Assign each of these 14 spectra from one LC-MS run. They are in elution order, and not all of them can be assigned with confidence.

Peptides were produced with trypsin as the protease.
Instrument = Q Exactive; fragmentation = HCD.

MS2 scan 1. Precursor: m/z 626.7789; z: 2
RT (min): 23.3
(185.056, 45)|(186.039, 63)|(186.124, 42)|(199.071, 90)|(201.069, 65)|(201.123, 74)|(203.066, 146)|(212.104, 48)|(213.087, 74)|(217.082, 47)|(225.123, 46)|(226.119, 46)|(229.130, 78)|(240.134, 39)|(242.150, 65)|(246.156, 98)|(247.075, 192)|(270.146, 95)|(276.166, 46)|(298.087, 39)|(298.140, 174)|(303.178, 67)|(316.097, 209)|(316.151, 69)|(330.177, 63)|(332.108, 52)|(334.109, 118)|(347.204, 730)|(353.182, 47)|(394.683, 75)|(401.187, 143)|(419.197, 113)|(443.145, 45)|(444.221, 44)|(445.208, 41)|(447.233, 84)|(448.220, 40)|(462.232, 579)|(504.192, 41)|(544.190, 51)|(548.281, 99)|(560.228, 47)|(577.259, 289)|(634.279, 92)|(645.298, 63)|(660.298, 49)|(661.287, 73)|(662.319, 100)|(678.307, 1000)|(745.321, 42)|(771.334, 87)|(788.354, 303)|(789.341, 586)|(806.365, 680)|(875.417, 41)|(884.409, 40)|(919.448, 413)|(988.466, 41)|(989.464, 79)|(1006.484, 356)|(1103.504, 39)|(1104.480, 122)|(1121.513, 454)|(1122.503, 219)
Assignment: MN[Deamidated]SLQTN[Deamidated]DTAR [0.99]
Peak labels:
mz,ion
678.307,y6
347.204,y3
806.365,y7
789.341,y7-NH3
462.232,y4
1121.513,y10
919.448,y8
1006.484,y9
788.354,y7-H2O
577.259,y5
316.097,b3-H2O
247.075,b2
298.140,N[Deamidated]SL-H2O internal
203.066,N[Deamidated]S internal
1104.480,y10-NH3
334.109,b3
246.156,y2
199.071,TN[Deamidated]-H2O internal
989.464,y9-NH3
229.130,y2-NH3
394.683,y7-H2O++
201.123,SL internal
661.287,y6-NH3
316.151,N[Deamidated]SL internal
242.150,LQ internal
330.177,y3-NH3
332.108,TN[Deamidated]D internal
660.298,y6-H2O
560.228,y5-NH3
217.082,TN[Deamidated] internal
185.056,N[Deamidated]S-H2O internal
444.221,y4-H2O
988.466,y9-H2O
445.208,y4-NH3
1103.504,y10-H2O

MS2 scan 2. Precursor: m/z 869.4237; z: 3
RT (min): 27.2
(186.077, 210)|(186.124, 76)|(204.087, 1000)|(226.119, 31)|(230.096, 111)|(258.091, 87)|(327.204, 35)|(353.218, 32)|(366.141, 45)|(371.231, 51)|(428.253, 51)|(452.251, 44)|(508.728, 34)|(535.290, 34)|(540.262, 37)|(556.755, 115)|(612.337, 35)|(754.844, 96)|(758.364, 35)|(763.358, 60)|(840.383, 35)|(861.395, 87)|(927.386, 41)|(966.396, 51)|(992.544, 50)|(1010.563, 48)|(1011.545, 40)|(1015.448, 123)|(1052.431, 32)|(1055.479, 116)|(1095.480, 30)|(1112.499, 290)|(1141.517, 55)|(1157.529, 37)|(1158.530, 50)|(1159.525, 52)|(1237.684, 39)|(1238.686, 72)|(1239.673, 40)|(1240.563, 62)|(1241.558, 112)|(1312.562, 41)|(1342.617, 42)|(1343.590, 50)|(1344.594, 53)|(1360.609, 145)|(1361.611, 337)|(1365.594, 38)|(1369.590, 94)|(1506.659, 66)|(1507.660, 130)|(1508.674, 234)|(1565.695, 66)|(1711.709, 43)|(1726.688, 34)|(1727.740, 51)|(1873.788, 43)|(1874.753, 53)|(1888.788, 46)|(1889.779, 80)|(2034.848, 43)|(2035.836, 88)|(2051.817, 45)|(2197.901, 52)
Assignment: KLEPSGPISTINPC[Carbamidomethyl]PPC[Carbamidomethyl]K[Carbamidomethyl]EC[Carbamidomethyl]HK [0.20]; else KLEPSGPISTINPC[Carbamidomethyl]PPC[Carbamidomethyl]KEC[Carbamidomethyl]H[Carbamidomethyl]K [0.10]
These differ only in where the modification sits.
Peak labels for the leading candidate:
mz,ion
1112.499,y8
1015.448,y7
556.755,y8++
1369.590,y10
371.231,b3
992.544,b10-H2O
1010.563,b10
1237.684,b12
758.364,y5
840.383,y13-H2O++
612.337,b6
353.218,b3-H2O
1095.480,y8-NH3

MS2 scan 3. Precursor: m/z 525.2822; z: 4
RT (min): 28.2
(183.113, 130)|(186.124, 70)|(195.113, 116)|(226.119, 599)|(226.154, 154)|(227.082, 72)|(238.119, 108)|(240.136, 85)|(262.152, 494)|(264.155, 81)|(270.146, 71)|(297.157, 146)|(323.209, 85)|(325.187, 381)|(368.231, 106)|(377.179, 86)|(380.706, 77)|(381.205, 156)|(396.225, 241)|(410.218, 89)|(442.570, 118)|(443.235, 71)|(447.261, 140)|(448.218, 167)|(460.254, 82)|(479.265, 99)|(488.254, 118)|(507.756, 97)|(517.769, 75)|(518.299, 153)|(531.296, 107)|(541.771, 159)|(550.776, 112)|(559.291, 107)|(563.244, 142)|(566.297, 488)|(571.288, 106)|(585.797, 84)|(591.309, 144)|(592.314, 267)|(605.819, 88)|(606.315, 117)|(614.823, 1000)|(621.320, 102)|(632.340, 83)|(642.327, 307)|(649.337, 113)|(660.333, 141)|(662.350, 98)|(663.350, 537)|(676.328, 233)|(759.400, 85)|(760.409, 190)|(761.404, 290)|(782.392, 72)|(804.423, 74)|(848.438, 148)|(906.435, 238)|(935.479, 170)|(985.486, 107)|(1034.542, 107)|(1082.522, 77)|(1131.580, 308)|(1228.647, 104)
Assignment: APQVYTIPPPKEQMAK[Carbamidomethyl]DK [0.55]; else APQVYTIPPPKEQMAKD[Carbamidomethyl]K [0.10]; else APQVYTIPPPKEQMAKDK[Carbamidomethyl] [0.05]
These differ only in where the modification sits.
Peak labels for the leading candidate:
mz,ion
614.823,y10++
226.119,PQ internal
663.350,y11++
566.297,y9++
325.187,PQV internal
1131.580,y9
642.327,b6-H2O
761.404,y13-H2O++
396.225,b4
906.435,y7
226.154,PK internal
518.299,y4
297.157,b3
660.333,b6
447.261,y3
442.570,y11+++
488.254,PQVY internal
606.315,y10-NH3++
195.113,PP internal
649.337,y5
559.291,b5
531.296,a5
1034.542,y8
368.231,a4
1228.647,y10
410.218,y10+++
605.819,y10-H2O++
323.209,PPK internal
632.340,a6
517.769,y8++
782.392,b14-NH3++

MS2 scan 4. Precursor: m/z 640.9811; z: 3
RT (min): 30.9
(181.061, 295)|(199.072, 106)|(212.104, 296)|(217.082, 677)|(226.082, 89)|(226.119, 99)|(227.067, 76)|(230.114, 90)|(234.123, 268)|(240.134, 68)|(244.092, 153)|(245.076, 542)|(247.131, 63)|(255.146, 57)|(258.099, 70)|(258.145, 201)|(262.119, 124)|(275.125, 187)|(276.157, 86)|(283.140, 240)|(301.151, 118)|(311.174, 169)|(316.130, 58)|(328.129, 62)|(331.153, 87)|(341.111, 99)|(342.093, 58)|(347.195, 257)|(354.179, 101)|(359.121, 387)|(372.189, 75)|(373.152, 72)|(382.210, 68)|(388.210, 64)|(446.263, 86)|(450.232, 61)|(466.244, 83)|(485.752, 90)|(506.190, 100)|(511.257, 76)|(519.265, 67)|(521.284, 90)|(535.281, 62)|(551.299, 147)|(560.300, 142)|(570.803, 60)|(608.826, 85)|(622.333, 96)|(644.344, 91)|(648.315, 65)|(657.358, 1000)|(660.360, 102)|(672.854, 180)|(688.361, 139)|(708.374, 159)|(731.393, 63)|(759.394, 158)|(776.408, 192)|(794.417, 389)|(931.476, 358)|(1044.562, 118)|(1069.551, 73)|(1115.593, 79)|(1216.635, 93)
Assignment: DQN[Deamidated]FAGATAIHHPNVAEK [0.85]; else DQ[Deamidated]NFAGATAIHHPNVAEK [0.10]
These differ only in where the modification sits.
Peak labels for the leading candidate:
mz,ion
657.358,y6
794.417,y7
359.121,b3
931.476,y8
212.104,PN internal
347.195,y3
258.145,y2-H2O
776.408,y7-H2O
275.125,HH internal
672.854,y13++
311.174,PNV internal
708.374,y14++
244.092,b2
560.300,y5
301.151,AGAT internal
1044.562,y9
506.190,b4
341.111,b3-H2O
1216.635,y11
644.344,y12++
230.114,GAT internal
226.082,b2-H2O
446.263,y4
276.157,y2
608.826,y11++
466.244,y8++
1115.593,y10
227.067,b2-NH3
382.210,PNVA internal
388.210,IHH internal
247.131,HH-CO internal
342.093,b3-NH3

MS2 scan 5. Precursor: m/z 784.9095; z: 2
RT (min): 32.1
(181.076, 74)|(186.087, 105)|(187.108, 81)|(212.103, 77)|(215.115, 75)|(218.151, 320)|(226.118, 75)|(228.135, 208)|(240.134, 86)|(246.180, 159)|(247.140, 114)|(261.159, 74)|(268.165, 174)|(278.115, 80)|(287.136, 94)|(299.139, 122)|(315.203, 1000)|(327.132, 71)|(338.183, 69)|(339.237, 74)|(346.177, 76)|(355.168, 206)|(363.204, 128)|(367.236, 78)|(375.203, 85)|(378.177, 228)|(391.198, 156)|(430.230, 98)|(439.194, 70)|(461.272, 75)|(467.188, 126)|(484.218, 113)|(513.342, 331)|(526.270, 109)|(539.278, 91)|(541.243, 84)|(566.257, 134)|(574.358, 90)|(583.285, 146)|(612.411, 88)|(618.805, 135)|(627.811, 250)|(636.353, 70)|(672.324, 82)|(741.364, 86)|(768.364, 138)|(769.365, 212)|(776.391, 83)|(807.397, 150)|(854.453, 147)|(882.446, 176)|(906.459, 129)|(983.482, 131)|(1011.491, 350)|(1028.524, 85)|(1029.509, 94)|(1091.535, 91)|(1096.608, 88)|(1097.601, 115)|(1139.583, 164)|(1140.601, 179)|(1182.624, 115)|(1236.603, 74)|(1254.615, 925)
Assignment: [Delta:H(2)C(2)]-RGDEVWIEKDPAK [0.80]
Peak labels:
mz,ion
315.203,y3
1254.615,b10
1011.491,b8
218.151,y2
627.811,b10++
769.365,b6
882.446,b7
1139.583,b9
854.453,a7
583.285,b5
618.805,b10-H2O++
566.257,b5-NH3
467.188,b4-NH3
484.218,b4
430.230,y4
776.391,precursor-NH3++
1236.603,b10-H2O

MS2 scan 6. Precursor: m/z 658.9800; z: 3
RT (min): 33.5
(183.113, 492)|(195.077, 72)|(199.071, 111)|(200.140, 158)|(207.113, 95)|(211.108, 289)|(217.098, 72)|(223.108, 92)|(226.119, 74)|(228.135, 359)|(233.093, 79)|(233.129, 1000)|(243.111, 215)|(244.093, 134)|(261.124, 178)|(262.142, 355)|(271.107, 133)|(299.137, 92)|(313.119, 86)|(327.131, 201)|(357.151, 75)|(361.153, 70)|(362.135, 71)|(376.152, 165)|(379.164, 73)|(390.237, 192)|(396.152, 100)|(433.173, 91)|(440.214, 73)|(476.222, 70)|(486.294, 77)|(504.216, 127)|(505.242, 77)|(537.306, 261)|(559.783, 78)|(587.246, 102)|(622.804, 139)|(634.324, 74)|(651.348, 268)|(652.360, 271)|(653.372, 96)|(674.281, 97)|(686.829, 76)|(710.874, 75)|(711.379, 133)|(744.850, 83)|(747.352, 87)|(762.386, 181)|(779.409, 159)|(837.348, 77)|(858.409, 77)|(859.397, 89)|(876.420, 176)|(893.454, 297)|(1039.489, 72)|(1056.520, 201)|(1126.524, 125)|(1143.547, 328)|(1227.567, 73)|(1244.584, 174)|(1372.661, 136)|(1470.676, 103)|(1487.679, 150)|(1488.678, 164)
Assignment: INPYN[Deamidated]GATSYNQNFKDK [0.90]
Peak labels:
mz,ion
233.129,PY-CO internal
228.135,b2
262.142,y2
1143.547,y9
893.454,y7
211.108,b2-NH3
651.348,y5
537.306,y4
243.111,NQ internal
1056.520,y8
390.237,y3
762.386,y6-NH3
261.124,PY internal
876.420,y7-NH3
1244.584,y10
376.152,PYN[Deamidated] internal
1488.678,y13 iso1
779.409,y6
200.140,a2
1487.679,y13
622.804,y10++
1372.661,y12
244.093,N[Deamidated]GA internal
1126.524,y9-NH3
1470.676,y13-NH3
433.173,PYN[Deamidated]G internal
505.242,NFKD internal
686.829,y12++
357.151,NQN internal
634.324,y5-NH3
1227.567,y10-NH3
1039.489,y8-NH3

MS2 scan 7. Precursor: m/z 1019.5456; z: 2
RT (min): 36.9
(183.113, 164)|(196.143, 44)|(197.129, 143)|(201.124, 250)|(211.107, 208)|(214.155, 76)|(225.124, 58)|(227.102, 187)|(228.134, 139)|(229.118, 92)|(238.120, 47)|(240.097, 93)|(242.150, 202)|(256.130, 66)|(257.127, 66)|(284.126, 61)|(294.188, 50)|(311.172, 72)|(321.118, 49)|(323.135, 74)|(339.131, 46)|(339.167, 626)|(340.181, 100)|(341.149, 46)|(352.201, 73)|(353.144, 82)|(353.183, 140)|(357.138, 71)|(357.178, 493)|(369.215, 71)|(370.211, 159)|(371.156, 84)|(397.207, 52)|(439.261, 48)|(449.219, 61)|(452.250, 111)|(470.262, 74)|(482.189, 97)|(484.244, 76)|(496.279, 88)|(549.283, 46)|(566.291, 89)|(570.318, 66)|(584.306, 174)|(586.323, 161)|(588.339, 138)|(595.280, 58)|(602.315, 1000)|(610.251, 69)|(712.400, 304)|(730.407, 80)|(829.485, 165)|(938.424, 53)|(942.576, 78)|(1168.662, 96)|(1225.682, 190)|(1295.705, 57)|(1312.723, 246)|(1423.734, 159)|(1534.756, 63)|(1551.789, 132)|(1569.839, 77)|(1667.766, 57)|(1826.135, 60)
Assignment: EVQLQQSGPELEK[Methyl]PGASVK [0.20]; else EVQLQQSGPELE[Methyl]KPGASVK [0.15]
These differ only in where the modification sits.
Peak labels for the leading candidate:
mz,ion
339.167,b3-H2O
357.178,b3
201.124,a2
1312.723,y13
211.107,b2-H2O
1225.682,y12
829.485,y8
370.211,QLQ internal
1423.734,y14-NH3
1551.789,y15-NH3
452.250,b4-H2O
1168.662,y11
229.118,b2
371.156,SGPE internal
942.576,y9
470.262,b4
369.215,EK[Methyl]P internal
284.126,GPE internal
1295.705,y13-NH3
397.207,GPEL internal

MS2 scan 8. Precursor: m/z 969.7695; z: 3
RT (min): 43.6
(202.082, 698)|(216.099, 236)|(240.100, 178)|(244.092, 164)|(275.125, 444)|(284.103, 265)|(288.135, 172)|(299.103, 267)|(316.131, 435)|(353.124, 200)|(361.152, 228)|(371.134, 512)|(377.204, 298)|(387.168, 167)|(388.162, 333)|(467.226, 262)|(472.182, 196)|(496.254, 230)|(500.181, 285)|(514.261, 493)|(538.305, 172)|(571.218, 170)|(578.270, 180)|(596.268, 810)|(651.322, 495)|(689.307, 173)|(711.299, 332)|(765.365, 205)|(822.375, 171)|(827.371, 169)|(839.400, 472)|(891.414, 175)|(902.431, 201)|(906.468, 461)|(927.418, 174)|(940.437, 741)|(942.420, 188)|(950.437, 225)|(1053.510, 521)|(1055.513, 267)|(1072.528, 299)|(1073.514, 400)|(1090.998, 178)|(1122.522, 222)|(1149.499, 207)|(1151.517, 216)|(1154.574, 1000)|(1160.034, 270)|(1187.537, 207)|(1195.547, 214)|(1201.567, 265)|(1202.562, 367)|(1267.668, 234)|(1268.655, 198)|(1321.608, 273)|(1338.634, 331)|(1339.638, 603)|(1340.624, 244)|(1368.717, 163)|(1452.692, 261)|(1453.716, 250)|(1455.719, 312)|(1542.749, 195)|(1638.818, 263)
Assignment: SNWEAGNTFTC[Carbamidomethyl]SVLHEGLHN[Deamidated]HHTEK as its M+1 isotope [0.85]
Peak labels:
mz,ion
202.082,b2
1339.638,y11
371.134,b3-NH3
651.322,y5
514.261,y4
1073.514,y9
1202.562,y10
388.162,b3
377.204,y3
500.181,b4-NH3
1321.608,y11-H2O
1160.034,y20++
1055.513,y9-H2O
1638.818,y14
1452.692,y12
496.254,y4-H2O
950.437,y16++
1122.522,y19-H2O++
1151.517,y20-NH3++
1195.547,y21++
891.414,y15-NH3++
571.218,b5-NH3
387.168,WEA internal

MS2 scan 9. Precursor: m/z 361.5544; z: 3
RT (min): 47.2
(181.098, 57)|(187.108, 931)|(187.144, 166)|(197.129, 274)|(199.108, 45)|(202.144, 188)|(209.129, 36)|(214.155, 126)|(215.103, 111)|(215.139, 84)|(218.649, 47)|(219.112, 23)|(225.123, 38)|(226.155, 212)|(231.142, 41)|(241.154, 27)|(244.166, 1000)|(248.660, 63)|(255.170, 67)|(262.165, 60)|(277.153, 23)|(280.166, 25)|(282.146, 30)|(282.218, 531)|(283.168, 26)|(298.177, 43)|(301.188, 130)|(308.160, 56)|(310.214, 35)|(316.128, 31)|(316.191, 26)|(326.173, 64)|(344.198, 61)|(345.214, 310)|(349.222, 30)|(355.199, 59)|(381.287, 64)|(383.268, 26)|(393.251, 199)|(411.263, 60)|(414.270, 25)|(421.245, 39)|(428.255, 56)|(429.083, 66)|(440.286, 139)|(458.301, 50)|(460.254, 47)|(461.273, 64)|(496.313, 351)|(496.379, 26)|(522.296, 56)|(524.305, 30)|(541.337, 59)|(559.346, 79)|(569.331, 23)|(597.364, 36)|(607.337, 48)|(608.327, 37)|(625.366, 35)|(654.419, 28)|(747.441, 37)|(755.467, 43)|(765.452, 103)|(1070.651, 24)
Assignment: DVLT[Dehydrated]ITLTPK [0.70]; else DVLTIT[Dehydrated]LTPK [0.10]
These differ only in where the modification sits.
Peak labels for the leading candidate:
mz,ion
244.166,y2
187.108,a2
496.313,a5
345.214,y3
197.129,LT[Dehydrated] internal
226.155,y2-H2O
187.144,IT-CO internal
440.286,y4-H2O
215.103,b2
215.139,IT internal
559.346,y5
411.263,LT[Dehydrated]IT internal
541.337,y5-H2O
181.098,TP-H2O internal
458.301,y4
199.108,TP internal
755.467,y7
298.177,T[Dehydrated]IT internal
310.214,LT[Dehydrated]I internal
524.305,b5
654.419,y6-H2O
280.166,T[Dehydrated]IT-H2O internal

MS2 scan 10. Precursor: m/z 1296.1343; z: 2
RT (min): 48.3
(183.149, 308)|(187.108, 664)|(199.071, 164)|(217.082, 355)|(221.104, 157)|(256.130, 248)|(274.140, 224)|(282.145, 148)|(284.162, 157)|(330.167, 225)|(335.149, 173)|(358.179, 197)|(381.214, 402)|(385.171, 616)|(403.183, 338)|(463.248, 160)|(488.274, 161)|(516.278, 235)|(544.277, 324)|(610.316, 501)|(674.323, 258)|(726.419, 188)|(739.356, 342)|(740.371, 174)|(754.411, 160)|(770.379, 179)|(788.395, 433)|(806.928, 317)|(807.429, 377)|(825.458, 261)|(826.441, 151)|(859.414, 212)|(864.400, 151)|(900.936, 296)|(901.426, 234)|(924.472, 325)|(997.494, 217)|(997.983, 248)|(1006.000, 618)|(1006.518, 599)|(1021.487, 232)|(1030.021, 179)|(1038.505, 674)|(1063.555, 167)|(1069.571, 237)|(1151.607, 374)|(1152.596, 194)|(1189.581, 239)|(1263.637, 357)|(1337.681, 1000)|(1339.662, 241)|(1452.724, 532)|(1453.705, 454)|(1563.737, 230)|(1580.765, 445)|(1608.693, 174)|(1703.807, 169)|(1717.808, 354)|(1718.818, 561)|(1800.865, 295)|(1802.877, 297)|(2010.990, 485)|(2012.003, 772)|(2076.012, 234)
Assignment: SVSELPIM[Oxidation]HQDWLNGKEFKC[Carbamidomethyl]R as its M+1 isotope [0.90]; else SVSELP[Oxidation]IMHQDWLNGKEFKC[Carbamidomethyl]R as its M+1 isotope [0.05]
These differ only in where the modification sits.
Peak labels for the leading candidate:
mz,ion
1337.681,y10
2012.003,y16-CH4SO iso1
1038.505,y8
187.108,b2
385.171,b4-H2O
1718.818,y13 iso1
1452.724,y11
610.316,y4
2010.990,y16-CH4SO
1580.765,y12
1151.607,y9
1263.637,precursor-CH4SO++
1717.808,y13
739.356,y5
403.183,b4
924.472,y7
1800.865,y14-CH4SO
256.130,b3-H2O
1189.581,b11-CH4SO
1021.487,y8-NH3
1563.737,y12-NH3
330.167,SEL internal
274.140,b3
859.414,y13++
358.179,PIM[Oxidation] internal
335.149,y2
463.248,y3

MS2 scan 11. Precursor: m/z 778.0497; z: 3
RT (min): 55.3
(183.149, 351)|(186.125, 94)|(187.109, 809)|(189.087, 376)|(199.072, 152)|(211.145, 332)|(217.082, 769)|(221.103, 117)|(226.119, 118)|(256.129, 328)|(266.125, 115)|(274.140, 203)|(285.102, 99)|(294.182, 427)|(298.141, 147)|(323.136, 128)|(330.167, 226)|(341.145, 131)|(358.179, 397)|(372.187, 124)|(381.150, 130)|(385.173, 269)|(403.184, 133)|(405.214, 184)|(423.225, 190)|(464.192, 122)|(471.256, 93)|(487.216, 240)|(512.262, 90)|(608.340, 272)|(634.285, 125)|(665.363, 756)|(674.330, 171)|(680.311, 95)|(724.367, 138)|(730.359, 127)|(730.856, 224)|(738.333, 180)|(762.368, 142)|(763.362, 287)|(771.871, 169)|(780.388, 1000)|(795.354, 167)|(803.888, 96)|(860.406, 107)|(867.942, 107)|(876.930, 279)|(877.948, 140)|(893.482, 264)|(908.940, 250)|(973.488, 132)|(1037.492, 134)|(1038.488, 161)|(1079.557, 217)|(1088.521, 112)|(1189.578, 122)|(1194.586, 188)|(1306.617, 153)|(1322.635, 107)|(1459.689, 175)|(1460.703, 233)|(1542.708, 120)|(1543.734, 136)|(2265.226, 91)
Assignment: SVSELPIM[Oxidation]HQDWLNGK[Carboxymethyl]EFK [0.50]
Peak labels:
mz,ion
780.388,y6
187.109,b2
294.182,y2
358.179,PIM[Oxidation] internal
256.129,b3-H2O
763.362,y6-NH3
385.173,b4-H2O
893.482,y7
908.940,y14++
487.216,NGK[Carboxymethyl]E internal
1460.703,y11 iso1
330.167,SEL internal
730.856,y11++ iso1
1079.557,y8
274.140,b3
423.225,y3
1194.586,y9
405.214,y3-H2O
1459.689,y11
795.354,y12-NH3++
403.184,b4
381.150,HQD internal
730.359,y11++
1322.635,y10
860.406,y13++
471.256,LNGK[Carboxymethyl] internal

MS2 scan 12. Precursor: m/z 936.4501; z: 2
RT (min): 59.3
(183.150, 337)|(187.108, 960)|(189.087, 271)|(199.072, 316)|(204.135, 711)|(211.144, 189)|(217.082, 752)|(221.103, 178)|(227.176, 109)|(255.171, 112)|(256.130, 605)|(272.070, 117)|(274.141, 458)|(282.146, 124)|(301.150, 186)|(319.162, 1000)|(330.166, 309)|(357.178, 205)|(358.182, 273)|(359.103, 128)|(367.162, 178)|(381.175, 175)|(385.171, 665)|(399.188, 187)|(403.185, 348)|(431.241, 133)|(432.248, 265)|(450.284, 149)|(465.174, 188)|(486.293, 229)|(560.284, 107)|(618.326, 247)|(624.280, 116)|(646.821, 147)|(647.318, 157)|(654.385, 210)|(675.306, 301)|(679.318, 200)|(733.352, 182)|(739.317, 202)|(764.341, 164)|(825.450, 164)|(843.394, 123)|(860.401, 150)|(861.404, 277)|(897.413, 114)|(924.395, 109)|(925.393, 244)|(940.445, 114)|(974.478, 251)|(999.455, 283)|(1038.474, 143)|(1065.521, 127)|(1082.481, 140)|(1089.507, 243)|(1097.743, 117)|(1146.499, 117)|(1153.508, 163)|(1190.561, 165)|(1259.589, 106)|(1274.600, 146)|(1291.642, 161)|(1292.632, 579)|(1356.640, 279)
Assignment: SVSELPIM[Oxidation]HQ[Deamidated]DWLN[Deamidated]GK [0.90]
Peak labels:
mz,ion
319.162,y3
187.108,b2
204.135,y2
385.171,b4-H2O
256.130,b3-H2O
1292.632,y11-CH4SO
274.141,b3
403.185,b4
330.166,SEL internal
999.455,y8
1356.640,y11
358.182,PIM[Oxidation] internal
432.248,y4
618.326,y5
301.150,y3-H2O
733.352,y6
843.394,y14++
1146.499,y9
624.280,PIM[Oxidation]HQ[Deamidated] internal
1259.589,y10

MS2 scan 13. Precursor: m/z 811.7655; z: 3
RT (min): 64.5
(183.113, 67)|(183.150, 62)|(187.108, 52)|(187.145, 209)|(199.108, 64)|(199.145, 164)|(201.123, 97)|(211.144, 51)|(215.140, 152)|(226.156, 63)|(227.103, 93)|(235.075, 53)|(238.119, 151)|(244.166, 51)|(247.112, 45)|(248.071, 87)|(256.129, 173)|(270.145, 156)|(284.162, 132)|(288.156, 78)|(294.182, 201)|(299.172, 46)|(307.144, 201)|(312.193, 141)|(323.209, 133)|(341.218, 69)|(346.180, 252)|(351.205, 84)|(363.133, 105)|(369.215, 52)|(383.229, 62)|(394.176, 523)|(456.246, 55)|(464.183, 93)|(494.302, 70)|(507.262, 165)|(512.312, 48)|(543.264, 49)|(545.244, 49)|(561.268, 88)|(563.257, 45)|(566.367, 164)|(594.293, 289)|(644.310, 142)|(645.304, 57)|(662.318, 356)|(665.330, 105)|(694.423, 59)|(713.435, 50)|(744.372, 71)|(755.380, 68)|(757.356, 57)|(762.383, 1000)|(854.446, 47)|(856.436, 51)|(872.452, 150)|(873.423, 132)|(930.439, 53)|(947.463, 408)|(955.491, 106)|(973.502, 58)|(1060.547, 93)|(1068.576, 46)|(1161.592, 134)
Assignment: IVMTQ[Deamidated]SPLTLSVTIGQPASISC[Carbamidomethyl]K as its M+1 isotope [0.85]
Peak labels:
mz,ion
762.383,y7
394.176,y3
947.463,y9
594.293,y5
187.145,LT-CO internal
294.182,PLT-H2O internal
307.144,y2
256.129,PAS internal
507.262,y4
270.145,SVT-H2O internal
215.140,LT internal
238.119,PAS-H2O internal
312.193,PLT internal
1161.592,y11
873.423,y8-NH3
955.491,b9-NH3
665.330,y6
201.123,LS internal
1060.547,y10
248.071,SC[Carbamidomethyl] internal
288.156,SVT internal
744.372,y7-H2O
183.113,LS-H2O internal
183.150,PL-CO internal
456.246,PASIS internal
930.439,y9-NH3
187.108,SV internal
369.215,PASI internal
211.144,PL internal
512.312,PLTLS internal
299.172,IGQ internal
1068.576,b10-NH3

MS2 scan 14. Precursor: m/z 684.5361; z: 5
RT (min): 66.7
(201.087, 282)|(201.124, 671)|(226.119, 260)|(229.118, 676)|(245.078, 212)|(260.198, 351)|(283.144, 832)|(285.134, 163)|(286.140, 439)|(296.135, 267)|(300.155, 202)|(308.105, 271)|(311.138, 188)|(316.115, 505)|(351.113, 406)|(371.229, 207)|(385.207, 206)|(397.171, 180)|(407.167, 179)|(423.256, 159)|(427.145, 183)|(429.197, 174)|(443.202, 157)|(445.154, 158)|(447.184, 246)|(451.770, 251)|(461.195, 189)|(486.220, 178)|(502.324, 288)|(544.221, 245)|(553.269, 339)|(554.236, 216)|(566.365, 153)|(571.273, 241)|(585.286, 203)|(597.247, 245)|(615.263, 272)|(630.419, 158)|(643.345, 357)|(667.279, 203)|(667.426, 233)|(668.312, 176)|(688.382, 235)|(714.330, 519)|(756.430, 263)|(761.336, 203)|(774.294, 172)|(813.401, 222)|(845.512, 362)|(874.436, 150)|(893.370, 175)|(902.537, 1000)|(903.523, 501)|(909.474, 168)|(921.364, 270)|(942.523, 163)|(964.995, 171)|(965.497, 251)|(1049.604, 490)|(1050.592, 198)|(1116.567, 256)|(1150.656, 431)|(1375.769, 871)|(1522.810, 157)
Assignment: MEAEDLGIYFC[Carbamidomethyl]SQTTHVPWTFGGGTKLEIK as its M+3 isotope [0.60]
Peak labels:
mz,ion
902.537,y9
1049.604,y10
1150.656,y11
845.512,y8
260.198,y2
502.324,y4
451.770,y9++
371.229,y3-H2O
423.256,y8++
630.419,y5